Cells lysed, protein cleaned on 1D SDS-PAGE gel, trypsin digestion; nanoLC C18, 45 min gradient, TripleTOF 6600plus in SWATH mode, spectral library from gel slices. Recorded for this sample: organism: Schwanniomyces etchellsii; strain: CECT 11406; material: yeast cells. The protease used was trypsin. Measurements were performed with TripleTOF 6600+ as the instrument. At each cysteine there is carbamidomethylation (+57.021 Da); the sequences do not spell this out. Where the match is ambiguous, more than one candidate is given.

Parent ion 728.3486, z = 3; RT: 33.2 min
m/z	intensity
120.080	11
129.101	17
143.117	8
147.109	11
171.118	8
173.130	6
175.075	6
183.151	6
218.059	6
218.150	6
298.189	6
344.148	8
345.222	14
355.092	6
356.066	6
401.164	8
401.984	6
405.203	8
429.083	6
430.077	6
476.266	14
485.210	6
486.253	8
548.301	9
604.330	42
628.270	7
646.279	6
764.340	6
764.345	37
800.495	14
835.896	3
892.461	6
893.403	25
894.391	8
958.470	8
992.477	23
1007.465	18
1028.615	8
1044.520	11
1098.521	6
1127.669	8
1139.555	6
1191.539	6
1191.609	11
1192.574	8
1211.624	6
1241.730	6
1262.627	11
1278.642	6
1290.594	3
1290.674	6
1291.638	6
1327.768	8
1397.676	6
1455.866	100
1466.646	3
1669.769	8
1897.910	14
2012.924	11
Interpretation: GIDDLCLKEFVECGAMAVR
Match probability: 0.99
Also possible: n/a
Molecular formula: C92H151N25O30S3 | Calculated mass: 2182.0221 Da
Assigned peaks:
120.080 F immonium
143.117 a2
344.148 int IDD
345.222 y3
401.164 b4
476.266 y4
604.330 y6
764.345 y7
893.403 y8
992.477 y9
1044.520 b9
1139.555 y10
1669.769 y14
1897.910 y16
2012.924 y17